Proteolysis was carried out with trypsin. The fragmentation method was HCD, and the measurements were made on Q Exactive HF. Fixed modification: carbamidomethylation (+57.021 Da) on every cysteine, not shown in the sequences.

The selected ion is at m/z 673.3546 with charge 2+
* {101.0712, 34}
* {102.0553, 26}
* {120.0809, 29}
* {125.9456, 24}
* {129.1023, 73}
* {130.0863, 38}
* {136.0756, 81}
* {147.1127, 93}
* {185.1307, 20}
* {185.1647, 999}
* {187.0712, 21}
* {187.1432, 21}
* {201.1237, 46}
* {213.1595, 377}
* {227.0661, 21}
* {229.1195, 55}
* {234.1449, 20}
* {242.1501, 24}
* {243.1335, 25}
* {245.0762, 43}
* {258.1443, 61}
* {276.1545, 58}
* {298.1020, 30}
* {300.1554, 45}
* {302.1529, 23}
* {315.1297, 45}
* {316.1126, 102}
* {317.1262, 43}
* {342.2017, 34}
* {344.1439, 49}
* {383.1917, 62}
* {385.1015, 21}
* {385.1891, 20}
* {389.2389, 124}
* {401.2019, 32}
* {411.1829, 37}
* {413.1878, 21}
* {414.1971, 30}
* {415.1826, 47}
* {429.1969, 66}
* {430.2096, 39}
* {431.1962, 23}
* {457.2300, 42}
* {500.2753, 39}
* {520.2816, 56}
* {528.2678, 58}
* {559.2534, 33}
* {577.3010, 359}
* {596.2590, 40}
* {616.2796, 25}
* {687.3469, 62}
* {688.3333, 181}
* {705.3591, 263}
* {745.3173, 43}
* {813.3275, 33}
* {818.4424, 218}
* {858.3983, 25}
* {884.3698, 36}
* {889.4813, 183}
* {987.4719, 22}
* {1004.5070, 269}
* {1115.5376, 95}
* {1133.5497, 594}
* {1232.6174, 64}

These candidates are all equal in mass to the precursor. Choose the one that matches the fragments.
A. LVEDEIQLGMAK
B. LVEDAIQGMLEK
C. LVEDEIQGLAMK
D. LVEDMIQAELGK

Best fit: B
The matched b and y ions number 8 for A, 15 for B, 8 for C and 8 for D.

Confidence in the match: 99%
Assigned peaks:
101.0712  immonium Q
102.0553  immonium E
129.1023  y1-H2O
130.0863  y1-NH3
147.1127  y1
185.1647  a2
187.0712  internal DA
201.1237  internal VE-CO
213.1595  b2
227.0661  internal ED-H2O
229.1195  internal VE
242.1501  internal IQ
243.1335  internal LE
245.0762  internal ED
258.1443  y2-H2O
276.1545  y2
298.1020  internal EDA-H2O
300.1554  internal DAI
302.1529  internal GML
316.1126  internal EDA
317.1262  internal QGM
342.2017  b3
344.1439  internal VED
389.2389  y3
415.1826  internal VEDA
429.1969  internal EDAI
430.2096  internal IQGM
431.1962  internal GMLE
457.2300  b4
520.2816  y4
528.2678  b5
577.3010  y5
687.3469  y6-H2O
688.3333  y6-NH3
705.3591  y6
818.4424  y7
889.4813  y8
987.4719  y9-NH3
1004.5070  y9
1115.5376  y10-H2O
1133.5497  y10
1232.6174  y11